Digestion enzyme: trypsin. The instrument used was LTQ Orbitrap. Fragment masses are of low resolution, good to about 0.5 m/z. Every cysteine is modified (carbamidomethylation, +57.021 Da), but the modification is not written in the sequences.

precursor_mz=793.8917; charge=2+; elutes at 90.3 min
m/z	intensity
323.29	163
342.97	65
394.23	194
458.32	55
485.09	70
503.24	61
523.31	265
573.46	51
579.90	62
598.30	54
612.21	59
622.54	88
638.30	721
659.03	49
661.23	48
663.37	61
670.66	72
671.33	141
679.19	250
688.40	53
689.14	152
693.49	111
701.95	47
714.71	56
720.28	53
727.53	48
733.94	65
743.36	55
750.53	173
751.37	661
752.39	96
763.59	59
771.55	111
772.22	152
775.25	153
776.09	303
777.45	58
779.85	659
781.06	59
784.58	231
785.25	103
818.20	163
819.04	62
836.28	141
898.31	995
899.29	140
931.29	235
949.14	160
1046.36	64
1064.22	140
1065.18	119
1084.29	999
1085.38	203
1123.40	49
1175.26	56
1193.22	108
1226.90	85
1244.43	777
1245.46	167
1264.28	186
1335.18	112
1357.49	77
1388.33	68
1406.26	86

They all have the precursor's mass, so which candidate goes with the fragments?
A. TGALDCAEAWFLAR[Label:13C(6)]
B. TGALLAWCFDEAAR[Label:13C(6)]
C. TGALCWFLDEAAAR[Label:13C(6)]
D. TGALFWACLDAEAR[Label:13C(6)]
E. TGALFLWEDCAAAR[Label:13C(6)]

Option C. Matched ions (b and y): 14 for A, 11 for B, 23 for C, 9 for D and 13 for E.

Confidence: 99%
Peak identities: 323.29 is y3, 394.23 is y4, 523.31 is y5, 638.30 is y6, 751.37 is y7, 898.31 is y8, 1084.29 is y9, 1244.43 is y10, 622.54 is y10^2, 1357.49 is y11, 679.19 is y11^2, 714.71 is y12^2, 743.36 is y13^2, 342.97 is b4, 503.24 is b5, 689.14 is b6, 836.28 is b7, 949.14 is b8, 1064.22 is b9, 1193.22 is b10, 1264.28 is b11, 1406.26 is b13, 485.09 is b5-18, 671.33 is b6-18, 818.20 is b7-18, 931.29 is b8-18, 1046.36 is b9-18, 1175.26 is b10-18, 661.23 is a6, 784.58 is parent-18^2, 752.39 is y7+i, 819.04 is b7-18+i, 899.29 is y8+i, 1065.18 is b9+i, 1085.38 is y9+i, 1245.46 is y10+i